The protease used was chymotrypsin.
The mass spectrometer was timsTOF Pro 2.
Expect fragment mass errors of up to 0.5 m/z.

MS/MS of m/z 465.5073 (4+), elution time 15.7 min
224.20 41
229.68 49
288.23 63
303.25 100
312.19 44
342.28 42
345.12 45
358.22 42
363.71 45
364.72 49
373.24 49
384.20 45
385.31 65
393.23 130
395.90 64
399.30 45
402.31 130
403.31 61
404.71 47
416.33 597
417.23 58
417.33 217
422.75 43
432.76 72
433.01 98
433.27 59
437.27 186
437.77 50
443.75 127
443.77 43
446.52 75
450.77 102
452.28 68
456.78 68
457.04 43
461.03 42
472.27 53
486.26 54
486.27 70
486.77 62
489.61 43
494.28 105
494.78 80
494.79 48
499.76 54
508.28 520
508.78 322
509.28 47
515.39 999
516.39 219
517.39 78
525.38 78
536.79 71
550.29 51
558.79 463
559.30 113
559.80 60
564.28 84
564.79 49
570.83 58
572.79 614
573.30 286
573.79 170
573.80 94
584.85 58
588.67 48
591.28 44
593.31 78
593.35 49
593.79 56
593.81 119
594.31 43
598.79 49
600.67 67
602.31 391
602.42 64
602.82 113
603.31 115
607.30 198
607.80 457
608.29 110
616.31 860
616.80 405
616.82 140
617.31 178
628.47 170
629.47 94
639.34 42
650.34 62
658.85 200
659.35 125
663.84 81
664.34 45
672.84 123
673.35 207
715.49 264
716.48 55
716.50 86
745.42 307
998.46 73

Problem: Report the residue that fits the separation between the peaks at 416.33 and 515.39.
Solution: Gap of 99.06 observed, consistent with residue mass 99.07 for valine (V).

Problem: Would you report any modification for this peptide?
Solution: None.

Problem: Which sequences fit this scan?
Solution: {"RQRNTETEESLVKRL": 0.99}

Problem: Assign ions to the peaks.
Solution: 515.39: y4 | 616.31: b10²⁺ | 572.79: b9²⁺ | 416.33: y3 | 508.28: b8²⁺ | 602.31: y10²⁺ | 715.49: y6 | 516.39: y4 isotope | 607.30: b10-H2O²⁺ | 628.47: y5 | 393.23: b6²⁺ | 443.75: b7²⁺ | 672.84: b11²⁺ | 663.84: b11-H2O²⁺ | 288.23: y2 | 417.23: y3 isotope | 716.48: y6 isotope

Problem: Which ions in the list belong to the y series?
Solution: y2, y3, y4, y5, y6 and y10.

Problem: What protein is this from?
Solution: Guanylate kinase (GUK1, Q16774), residues 135 to 149.

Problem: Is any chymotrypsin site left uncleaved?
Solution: Missed sites: 1, after L11.